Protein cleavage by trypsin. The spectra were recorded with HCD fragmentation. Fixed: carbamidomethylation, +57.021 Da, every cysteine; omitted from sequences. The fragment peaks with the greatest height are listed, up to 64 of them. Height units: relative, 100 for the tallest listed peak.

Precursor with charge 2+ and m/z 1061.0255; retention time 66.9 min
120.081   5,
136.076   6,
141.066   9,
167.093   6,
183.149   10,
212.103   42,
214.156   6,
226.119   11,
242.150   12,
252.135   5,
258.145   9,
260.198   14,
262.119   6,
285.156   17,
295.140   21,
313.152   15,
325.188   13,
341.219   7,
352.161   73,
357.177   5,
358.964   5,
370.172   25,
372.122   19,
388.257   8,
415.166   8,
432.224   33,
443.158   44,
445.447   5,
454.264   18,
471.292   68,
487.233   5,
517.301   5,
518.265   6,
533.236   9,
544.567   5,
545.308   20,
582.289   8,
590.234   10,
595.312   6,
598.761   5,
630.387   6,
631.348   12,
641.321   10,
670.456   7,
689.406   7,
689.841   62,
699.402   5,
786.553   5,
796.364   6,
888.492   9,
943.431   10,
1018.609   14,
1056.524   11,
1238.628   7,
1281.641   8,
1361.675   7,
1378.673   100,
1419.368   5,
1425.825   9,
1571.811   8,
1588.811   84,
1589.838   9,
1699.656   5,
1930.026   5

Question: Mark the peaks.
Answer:
796.364,y6
943.431,y7
1056.524,y8
1281.641,y10
641.321,y10(2+)
1378.673,y11
689.841,y11(2+)
1588.811,y13
141.066,b1
212.103,b2
313.152,b3
370.172,b4
533.236,b5
1361.675,y11-NH3
1571.811,y13-NH3
295.140,b3-H2O
352.161,b4-H2O
285.156,a3
214.156,internal QI-CO
226.119,internal PQ
242.150,internal QI
262.119,internal FN
120.081,imm. F
136.076,imm. Y

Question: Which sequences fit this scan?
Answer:
- [+43.0058]-PATGYPLPPQIFNESQYR - secure